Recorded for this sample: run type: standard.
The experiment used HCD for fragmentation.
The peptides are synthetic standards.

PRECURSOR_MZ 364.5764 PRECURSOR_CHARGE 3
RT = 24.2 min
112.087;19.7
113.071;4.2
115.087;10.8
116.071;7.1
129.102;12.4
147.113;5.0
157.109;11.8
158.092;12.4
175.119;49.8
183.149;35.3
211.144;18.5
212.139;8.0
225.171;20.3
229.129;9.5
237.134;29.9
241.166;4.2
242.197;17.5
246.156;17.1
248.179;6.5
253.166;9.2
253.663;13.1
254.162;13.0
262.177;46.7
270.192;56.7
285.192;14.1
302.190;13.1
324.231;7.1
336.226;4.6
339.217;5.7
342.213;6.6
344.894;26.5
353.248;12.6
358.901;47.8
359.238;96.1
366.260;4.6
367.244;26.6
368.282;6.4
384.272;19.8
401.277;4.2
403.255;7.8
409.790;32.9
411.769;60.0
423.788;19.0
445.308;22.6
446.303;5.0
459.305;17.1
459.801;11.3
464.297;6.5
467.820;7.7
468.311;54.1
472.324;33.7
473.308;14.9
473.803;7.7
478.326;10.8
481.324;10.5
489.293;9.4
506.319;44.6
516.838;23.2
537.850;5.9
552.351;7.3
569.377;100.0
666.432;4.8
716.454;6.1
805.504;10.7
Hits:
#1 RLPRPLLAR (prob. 99%)
Molecular formula: C49H90N18O10; Monoisotopic mass: 1090.7087 Da; Precursor mass error: -1.2 ppm; Neutral mass: 1090.707 Da
Fragment annotation:
| m/z | ion |
|---|---|
| 112.087 | immonium R-NH3 |
| 157.109 | y1-H2O+ |
| 158.092 | y1-NH3+ |
| 175.119 | y1+ |
| 183.149 | internal LP-CO |
| 211.144 | internal LP |
| 229.129 | y2-NH3+ |
| 242.197 | a2+ |
| 246.156 | y2+ |
| 253.166 | b2-NH3+ |
| 253.663 | b4-NH3++ |
| 254.162 | internal PR |
| 262.177 | b4++ |
| 270.192 | b2+ |
| 285.192 | y5++ |
| 302.190 | b5-NH3++ |
| 324.231 | internal PLL |
| 342.213 | y3-NH3+ |
| 358.901 | precursor-NH3+++ |
| 359.238 | y3+ |
| 367.244 | b3+ |
| 403.255 | y7-NH3++ |
| 411.769 | y7++ |
| 423.788 | b7++ |
| 459.305 | b8++ |
| 459.801 | y8-NH3++ |
| 464.297 | internal LPRP |
| 468.311 | y8++ |
| 472.324 | y4+ |
| 506.319 | b4-NH3+ |
| 552.351 | y5-NH3+ |
| 569.377 | y5+ |
| 716.454 | b6-NH3+ |
| 805.504 | y7-NH3+ |